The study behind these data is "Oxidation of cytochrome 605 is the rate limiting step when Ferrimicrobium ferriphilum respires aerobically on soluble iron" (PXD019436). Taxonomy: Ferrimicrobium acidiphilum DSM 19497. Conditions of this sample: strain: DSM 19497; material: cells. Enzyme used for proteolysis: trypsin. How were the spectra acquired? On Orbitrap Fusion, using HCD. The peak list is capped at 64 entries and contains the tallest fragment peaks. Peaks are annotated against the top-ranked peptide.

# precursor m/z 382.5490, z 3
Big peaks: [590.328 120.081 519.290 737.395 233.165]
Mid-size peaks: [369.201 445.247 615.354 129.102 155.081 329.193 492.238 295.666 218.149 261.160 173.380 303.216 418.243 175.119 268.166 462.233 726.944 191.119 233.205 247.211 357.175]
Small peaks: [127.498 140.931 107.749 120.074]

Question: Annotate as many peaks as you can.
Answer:
y(2) +RK 303.216
y(3) +D 418.243
y(4) +T 519.290
y(5) +A 590.328
y(5)++ 295.666
y(6) +F 737.395
y(6)++ 369.201
y(1)-H2O 129.102
a(2) 155.081
a(3) 268.166
int LF-CO 233.165
int LF 261.160
imm. F 120.081

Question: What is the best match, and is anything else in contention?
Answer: [Gln->pyro-Glu]-QAILFATDRK (confidence 99%)